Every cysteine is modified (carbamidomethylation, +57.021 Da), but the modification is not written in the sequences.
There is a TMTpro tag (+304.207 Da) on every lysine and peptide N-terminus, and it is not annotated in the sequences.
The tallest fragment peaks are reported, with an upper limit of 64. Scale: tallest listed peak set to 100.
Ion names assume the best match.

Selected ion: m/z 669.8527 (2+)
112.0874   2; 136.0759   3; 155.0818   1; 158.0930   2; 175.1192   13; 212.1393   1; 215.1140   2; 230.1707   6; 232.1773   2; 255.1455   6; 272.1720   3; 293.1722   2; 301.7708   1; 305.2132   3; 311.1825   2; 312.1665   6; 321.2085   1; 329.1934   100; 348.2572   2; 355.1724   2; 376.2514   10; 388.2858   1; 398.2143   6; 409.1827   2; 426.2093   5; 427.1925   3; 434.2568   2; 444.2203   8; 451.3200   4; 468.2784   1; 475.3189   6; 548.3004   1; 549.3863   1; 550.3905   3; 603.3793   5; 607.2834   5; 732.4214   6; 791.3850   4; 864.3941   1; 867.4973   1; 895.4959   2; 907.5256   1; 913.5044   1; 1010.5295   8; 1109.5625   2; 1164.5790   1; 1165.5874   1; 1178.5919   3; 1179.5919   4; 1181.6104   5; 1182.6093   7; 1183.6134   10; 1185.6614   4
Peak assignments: 175.1192 y1 | 272.1720 y2 | 329.1934 y3 | 444.2203 y4 | 607.2834 y5 | 376.2514 b1 | 475.3189 b2 | 603.3793 b3 | 732.4214 b4 | 1164.5790 b8 | 158.0930 y1-NH3 | 255.1455 y2-NH3 | 311.1825 y3-H2O | 312.1665 y3-NH3 | 426.2093 y4-H2O | 427.1925 y4-NH3 | 348.2572 a1 | 155.0818 int GP | 112.0874 Imm-R-NH3 | 136.0759 Imm-Y | 305.2132 tag ion | 1165.5874 b8 isotope
Plausible peptides:
- AVQEYN[Deamidated]GPR (0.99)
Chemical formula: C52[13C]7H92N14[15N]2O19
Monoisotopic mass: 1337.6900 Da
Precursor mass error: +0.6 ppm
Matched intensity: 68%
Neutral mass: 1337.691 Da

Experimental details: This one is from Arabidopsis thaliana. Recorded for this sample: material: seedlings; medium: MS solid medium. For digestion, trypsin was used. Mass spectrometer Q Exactive HF, fragmentation HCD.